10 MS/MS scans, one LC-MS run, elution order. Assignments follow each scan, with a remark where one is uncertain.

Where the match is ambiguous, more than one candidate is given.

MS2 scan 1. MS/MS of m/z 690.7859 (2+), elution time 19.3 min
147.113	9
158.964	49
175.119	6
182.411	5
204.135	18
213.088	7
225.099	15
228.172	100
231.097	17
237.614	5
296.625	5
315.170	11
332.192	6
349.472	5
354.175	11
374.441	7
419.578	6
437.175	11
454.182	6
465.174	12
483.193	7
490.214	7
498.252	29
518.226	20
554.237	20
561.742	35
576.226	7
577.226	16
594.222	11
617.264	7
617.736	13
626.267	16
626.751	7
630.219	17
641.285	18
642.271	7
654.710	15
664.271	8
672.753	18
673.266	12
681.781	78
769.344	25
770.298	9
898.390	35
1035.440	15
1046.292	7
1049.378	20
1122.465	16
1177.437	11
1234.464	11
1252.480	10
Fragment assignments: y1 +K 147.113 | y2 +G 204.135 | y3 +Q 332.192 | y6 +SAE[Cation:Na] 641.285 | y7 +Q 769.344 | y8 +E 898.390 | y9 +H 1035.440 | y9++ 518.226 | y10 +S 1122.465 | y10++ 561.742 | y11++ +E 626.267 | b9 1049.378 | b10 +Q 1177.437 | b11 +G 1234.464 | b11++ 617.736 | y3-NH3 315.170 | y11-H2O++ 617.264 | b4-H2O 465.174 | b5-H2O 594.222 | a2 231.097 | prec-H2O++ 681.781 | SH internal 225.099
ID: EESHEQSAEQGK and a sodium ion in place of a proton (+21.982 Da), position not fixed by the fragments
Assignment confidence: 90%
Not ruled out: none found

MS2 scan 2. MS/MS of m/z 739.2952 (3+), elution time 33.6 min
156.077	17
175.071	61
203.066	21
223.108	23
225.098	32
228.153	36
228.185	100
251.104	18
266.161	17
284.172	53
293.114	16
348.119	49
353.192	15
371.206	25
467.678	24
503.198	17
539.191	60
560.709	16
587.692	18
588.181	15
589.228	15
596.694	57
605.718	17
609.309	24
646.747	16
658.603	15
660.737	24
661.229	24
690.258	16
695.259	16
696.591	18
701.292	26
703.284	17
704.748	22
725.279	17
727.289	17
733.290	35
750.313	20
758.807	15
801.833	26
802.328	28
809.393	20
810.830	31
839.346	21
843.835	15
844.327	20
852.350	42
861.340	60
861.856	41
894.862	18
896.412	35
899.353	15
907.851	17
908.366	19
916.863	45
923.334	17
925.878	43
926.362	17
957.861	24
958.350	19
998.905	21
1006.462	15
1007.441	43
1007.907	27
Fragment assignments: y2 +HK 284.172 | y3 +S 371.206 | y5 +TH 609.309 | y7 +AE 809.393 | y8 +S 896.412 | y10++ +D[Cation:Ca]Q 589.228 | y11++ +D 646.747 | y12++ +L 703.284 | y14++ +SQ 810.830 | y15++ +T 861.340 | y16++ +E 925.878 | b2 +DS 203.066 | b16++ 923.334 | y2-H2O 266.161 | y3-H2O 353.192 | y9-H2O 1006.462 | y9-NH3 1007.441 | y13-NH3++ 758.807 | y14-H2O++ 801.833 | y14-NH3++ 802.328 | y15-H2O++ 852.350 | y16-H2O++ 916.863 | y17-NH3++ 998.905 | b3-H2O 348.119 | b17-H2O++ 957.861 | b17-NH3++ 958.350 | a2 175.071 | prec-H2O+++ 733.290 | SY-CO internal 223.108 | HS internal 225.098 | SY internal 251.104 | YE internal 293.114
ID: DSYETSQLDDQSAETHSHK with a calcium ion in place of two protons (+37.947 Da); the site is not settled
Assignment confidence: 90%
Not ruled out: none found

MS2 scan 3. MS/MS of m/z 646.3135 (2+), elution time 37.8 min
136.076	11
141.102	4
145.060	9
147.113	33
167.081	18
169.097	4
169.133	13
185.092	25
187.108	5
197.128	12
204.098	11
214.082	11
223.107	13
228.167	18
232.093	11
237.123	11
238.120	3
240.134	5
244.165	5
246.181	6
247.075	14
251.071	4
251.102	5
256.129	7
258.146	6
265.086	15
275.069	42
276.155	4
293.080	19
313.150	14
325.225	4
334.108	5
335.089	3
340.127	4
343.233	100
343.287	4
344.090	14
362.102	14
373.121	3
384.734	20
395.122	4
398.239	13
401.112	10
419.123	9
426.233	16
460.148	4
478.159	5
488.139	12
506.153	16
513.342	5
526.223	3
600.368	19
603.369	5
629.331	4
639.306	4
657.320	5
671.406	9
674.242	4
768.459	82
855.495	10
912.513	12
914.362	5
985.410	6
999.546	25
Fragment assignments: y1 +K 147.113 | y2 +V 246.181 | y3 +P 343.233 | y5 +GI 513.342 | y6 +S 600.368 | y7 +A 671.406 | y8 +P 768.459 | y8++ 384.734 | y9 +S 855.495 | y10 +G 912.513 | y11 +S 999.546 | b2 +EM[Dioxidation] 293.080 | y3-H2O 325.225 | b2-H2O 275.069 | b3-H2O 362.102 | b4-H2O 419.123 | b5-H2O 506.153 | b7-H2O 674.242 | a2 265.086 | PA-CO internal 141.102 | SG internal 145.060 | SP-H2O internal 167.081 | PA internal 169.097 | PV-CO internal 169.133 | SP internal 185.092 | PV internal 197.128 | SGS-H2O internal 214.082 | SGS internal 232.093 | SPA-H2O internal 238.120 | SGI-H2O internal 240.134 | M[Dioxidation]S internal 251.071 | SPA internal 256.129 | SGI internal 258.146 | GSPA internal 313.150 | M[Dioxidation]SGS internal 395.122 | PASGI internal 426.233
ID: EM[Dioxidation]SGSPASGIPVK
Assignment confidence: 90%
Not ruled out: none found

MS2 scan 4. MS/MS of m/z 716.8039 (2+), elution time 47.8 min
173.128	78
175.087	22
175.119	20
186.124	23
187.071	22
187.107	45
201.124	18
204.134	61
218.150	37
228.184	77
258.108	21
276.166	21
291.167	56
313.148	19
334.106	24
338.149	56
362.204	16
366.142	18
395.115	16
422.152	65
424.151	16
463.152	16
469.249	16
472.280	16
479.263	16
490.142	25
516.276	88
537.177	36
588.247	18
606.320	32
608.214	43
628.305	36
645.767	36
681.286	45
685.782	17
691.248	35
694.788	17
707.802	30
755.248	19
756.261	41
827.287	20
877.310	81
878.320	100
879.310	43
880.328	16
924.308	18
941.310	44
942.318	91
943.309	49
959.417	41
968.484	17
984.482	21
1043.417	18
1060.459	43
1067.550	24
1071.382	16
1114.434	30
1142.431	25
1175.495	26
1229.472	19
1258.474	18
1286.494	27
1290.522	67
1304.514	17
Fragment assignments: y2 +GK 204.134 | y3 +S 291.167 | y4 +A 362.204 | y6 +PF 606.320 | y10 1175.495 | y10++ 588.247 | y11 +D 1290.522 | y11++ 645.767 | y12++ +A 681.286 | b3 +AAD 258.108 | b7 827.287 | b10 +PFA 1142.431 | b11 +S 1229.472 | b12 +G 1286.494 | y2-H2O 186.124 | y2-NH3 187.107 | prec-H2O++ 707.802
ID: AADETWEPFASGK and an aluminium ion in place of three protons (+23.958 Da), position not fixed by the fragments
Assignment confidence: 90%
Not ruled out: none found

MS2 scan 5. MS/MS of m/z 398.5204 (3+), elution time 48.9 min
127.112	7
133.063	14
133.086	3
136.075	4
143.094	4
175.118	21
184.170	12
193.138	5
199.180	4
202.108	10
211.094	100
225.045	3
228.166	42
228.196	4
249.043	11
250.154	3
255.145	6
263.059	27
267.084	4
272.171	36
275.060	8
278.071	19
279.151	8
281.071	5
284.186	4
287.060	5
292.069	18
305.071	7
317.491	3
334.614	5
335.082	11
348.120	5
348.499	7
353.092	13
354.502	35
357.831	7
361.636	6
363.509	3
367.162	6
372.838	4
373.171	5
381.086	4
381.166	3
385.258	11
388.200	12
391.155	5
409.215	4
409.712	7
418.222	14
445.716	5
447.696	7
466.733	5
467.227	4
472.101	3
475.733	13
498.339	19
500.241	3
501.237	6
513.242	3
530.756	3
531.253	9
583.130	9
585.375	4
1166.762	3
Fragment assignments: y1 +R 175.118 | y2 +P 272.171 | y3 +L 385.258 | y4 +L 498.339 | y7++ +GE[Cation:Ca]I 418.222 | y7+++ 279.151 | y8++ +D 475.733 | y8+++ 317.491 | b5 583.130 | y2-NH3 255.145 | y7-H2O++ 409.215 | y8-H2O++ 466.733 | y9-H2O++ 530.756 | y9-NH3++ 531.253
ID: DQDGEILLPR with a calcium ion in place of two protons (+37.947 Da); the site is not settled
Assignment confidence: 90%
Not ruled out: none found

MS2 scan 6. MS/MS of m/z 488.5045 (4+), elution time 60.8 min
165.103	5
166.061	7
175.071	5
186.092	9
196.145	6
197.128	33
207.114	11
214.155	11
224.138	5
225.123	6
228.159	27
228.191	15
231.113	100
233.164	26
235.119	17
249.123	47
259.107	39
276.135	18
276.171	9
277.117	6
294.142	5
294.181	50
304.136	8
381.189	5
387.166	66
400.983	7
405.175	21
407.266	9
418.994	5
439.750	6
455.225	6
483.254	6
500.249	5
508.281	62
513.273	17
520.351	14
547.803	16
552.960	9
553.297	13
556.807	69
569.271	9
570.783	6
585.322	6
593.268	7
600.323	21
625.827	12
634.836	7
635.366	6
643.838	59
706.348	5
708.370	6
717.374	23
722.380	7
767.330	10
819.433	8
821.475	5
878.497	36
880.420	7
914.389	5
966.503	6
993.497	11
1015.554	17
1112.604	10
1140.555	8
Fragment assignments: y2 +FK 294.181 | y3 +L 407.266 | y4 +L 520.351 | y6 +K[Carboxymethyl]D 821.475 | y7 +G 878.497 | y7++ 439.750 | y8 +H 1015.554 | y8++ 508.281 | y9 +P 1112.604 | y9++ 556.807 | y10++ +S 600.323 | y11++ +S 643.838 | y12++ +F 717.374 | b2 +EF 277.117 | b3 +Q 405.175 | y2-H2O 276.171 | y9-H2O++ 547.803 | y11-H2O++ 634.836 | y12-H2O++ 708.370 | b2-H2O 259.107 | b3-H2O 387.166 | b4-H2O 500.249 | a2 249.123 | SS internal 175.071 | PH internal 235.119 | FQ internal 276.135 | HGK[Carboxymethyl] internal 381.189 | PHGK[Carboxymethyl]D internal 593.268 | PHGK[Carboxymethyl]DL internal 706.348
ID: EFQLFSSPHGK[Carboxymethyl]DLLFK
Assignment confidence: 75%
Not ruled out: none of these, 25%

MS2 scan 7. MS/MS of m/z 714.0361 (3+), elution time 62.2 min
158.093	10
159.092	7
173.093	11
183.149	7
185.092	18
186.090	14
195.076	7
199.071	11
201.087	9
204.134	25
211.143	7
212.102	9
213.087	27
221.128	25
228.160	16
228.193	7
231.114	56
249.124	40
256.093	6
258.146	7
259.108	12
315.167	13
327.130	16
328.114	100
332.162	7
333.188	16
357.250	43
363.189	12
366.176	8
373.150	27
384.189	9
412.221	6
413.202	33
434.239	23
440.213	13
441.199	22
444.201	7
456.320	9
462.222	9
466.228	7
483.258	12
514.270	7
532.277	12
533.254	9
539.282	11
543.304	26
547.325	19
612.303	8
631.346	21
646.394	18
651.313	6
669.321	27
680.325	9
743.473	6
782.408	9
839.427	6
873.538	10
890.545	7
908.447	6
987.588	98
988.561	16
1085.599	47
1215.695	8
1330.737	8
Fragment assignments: y2 +WK 333.188 | y3 +T 434.239 | y4 +I 547.325 | y5 +V 646.394 | y9 1085.599 | y9++ 543.304 | b2 +NP 212.102 | b4 +TA 384.189 | b5 +V 483.258 | b6 +E 612.303 | b7 +G 669.321 | b8 +L 782.408 | b9 +G 839.427 | b2-NH3 195.076 | b4-H2O 366.176 | b5-NH3 466.228 | b7-H2O 651.313 | b10-H2O 908.447 | LGS internal 258.146 | GLGS internal 315.167 | PDN internal 327.130 | PDNL internal 440.213 | PDNLV internal 539.282 | imm(W) 159.092
ID: NPTAVEGLGSEPDNLVITWK
Assignment confidence: 99%
Not ruled out: none found

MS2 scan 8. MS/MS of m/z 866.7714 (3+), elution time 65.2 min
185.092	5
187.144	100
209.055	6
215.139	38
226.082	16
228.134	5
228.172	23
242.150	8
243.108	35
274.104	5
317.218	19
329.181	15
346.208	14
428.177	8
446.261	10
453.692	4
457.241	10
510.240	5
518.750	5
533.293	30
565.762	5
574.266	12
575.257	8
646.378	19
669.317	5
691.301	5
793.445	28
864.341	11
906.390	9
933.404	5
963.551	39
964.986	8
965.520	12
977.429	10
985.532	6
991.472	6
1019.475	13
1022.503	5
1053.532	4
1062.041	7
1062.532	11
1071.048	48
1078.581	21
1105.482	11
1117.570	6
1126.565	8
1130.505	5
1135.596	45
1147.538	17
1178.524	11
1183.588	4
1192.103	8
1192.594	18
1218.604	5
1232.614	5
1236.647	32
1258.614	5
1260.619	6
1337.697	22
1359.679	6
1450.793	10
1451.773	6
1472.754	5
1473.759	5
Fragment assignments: -
ID: no confident match

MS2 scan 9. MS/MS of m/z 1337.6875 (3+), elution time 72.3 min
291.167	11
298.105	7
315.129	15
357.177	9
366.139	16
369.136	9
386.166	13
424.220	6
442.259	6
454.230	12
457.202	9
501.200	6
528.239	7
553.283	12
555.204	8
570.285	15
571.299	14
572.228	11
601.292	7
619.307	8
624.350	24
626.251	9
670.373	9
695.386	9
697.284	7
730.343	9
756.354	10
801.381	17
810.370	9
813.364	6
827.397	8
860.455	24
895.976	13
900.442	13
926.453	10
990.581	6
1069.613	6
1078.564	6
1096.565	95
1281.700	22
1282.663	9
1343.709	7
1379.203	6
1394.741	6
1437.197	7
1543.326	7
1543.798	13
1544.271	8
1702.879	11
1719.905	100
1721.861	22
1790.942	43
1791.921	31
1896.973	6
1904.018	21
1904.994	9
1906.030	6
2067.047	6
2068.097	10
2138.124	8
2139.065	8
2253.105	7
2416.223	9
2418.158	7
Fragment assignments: y3 +GSK 291.167 | y4 +Y 454.230 | y5 +F 601.292 | y6 +E 730.343 | y7 +A 801.381 | y8 +V 900.442 | y10 +PV 1096.565 | y11 +K[Carbamidomethyl] 1281.700 | y12 +L 1394.741 | y15 +PNN 1719.905 | y15++ 860.455 | y16 +A 1790.942 | y16++ 895.976 | y17 +L 1904.018 | y19 +AY 2138.124 | y21 +YD 2416.223 | y28++ 1543.326 | b6 570.285 | b8 +AD 756.354 | b9 +A 827.397 | b10 +V 926.453 | y10-H2O 1078.564 | y15-NH3 1702.879 | y36-H2O++ 1904.994 | b5-NH3 424.220 | b9-NH3 810.370 | ANE internal 315.129 | ADAV internal 357.177 | AANE internal 386.166 | PNNLK[Carbamidomethyl] internal 624.350
ID: AIAANEADAVTLDAGLVYDAYLAPNNLK[Carbamidomethyl]PVVAEFYGSK
Assignment confidence: 40%
Not ruled out: none of these, 60%

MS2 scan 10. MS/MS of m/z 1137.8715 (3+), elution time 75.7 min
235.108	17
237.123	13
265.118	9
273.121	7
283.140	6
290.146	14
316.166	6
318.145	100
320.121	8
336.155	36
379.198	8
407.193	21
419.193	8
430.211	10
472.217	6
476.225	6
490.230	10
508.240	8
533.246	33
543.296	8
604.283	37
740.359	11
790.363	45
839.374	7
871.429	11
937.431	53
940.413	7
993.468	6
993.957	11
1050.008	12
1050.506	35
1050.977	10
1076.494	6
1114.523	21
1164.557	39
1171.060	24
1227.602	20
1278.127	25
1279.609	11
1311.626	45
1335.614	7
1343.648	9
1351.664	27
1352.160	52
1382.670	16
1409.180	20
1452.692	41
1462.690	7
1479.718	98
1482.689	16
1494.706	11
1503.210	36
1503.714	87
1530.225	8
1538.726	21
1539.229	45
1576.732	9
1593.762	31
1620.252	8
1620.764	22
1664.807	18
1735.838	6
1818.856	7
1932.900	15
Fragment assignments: y2 +DR 290.146 | y3 +W 476.225 | y4 +G 533.246 | y5 +A 604.283 | y6 +W 790.363 | y7 +F 937.431 | y8 +L 1050.506 | y9 +N 1164.557 | y10 +F 1311.626 | y11 +A 1382.670 | y12 +P 1479.718 | y12++ 740.359 | y13 +N 1593.762 | y14 +A 1664.807 | y15 +A 1735.838 | y19++ 1114.523 | y20++ +L 1171.060 | y21++ +L 1227.602 | y22++ +T 1278.127 | y23++ +F 1351.664 | y24++ +D 1409.180 | y25++ +S 1452.692 | y26++ +T 1503.210 | y27++ +A 1538.726 | y28++ +Y 1620.252 | b3 +ATY 336.155 | b4 +A 407.193 | b5 +T 508.240 | b12 1335.614 | b17 1818.856 | b18 +N 1932.900 | y2-NH3 273.121 | y12-NH3 1462.690 | y13-NH3 1576.732 | y26-NH3++ 1494.706 | y27-NH3++ 1530.225 | b3-H2O 318.145 | b5-H2O 490.230 | b9-H2O 940.413 | a4 379.198 | YA internal 235.108 | TY-CO internal 237.123 | TY internal 265.118 | ANP internal 283.140 | PAF internal 316.166 | NPAF internal 430.211 | PAFNL internal 543.296 | y23++ isotope 1352.160 | y26++ isotope 1503.714 | y27++ isotope 1539.229 | y28++ isotope 1620.764
ID: ATYATSDFTLLELNNAANPAFNLFWAGWDR with a sodium ion in place of a proton (+21.982 Da) (unlocalised)
Assignment confidence: 90%
Not ruled out: none found

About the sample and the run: The sample was taken from Homo sapiens. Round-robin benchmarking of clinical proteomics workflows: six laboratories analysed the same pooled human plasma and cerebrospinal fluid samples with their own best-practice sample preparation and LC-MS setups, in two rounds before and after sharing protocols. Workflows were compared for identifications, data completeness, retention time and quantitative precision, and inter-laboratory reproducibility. Pooled plasma or CSF digested with lab-specific protocols (in-gel, in-solution, SP3, PreOmics kits; trypsin or LysC-trypsin), iRT peptides spiked; nano/micro-flow LC on Orbitrap (Exploris, Q Exactive HF/HF-X) or timsTOF, DDA and DIA, ten replicates per setup. Proteins were digested with trypsin. Fragmentation = HCD.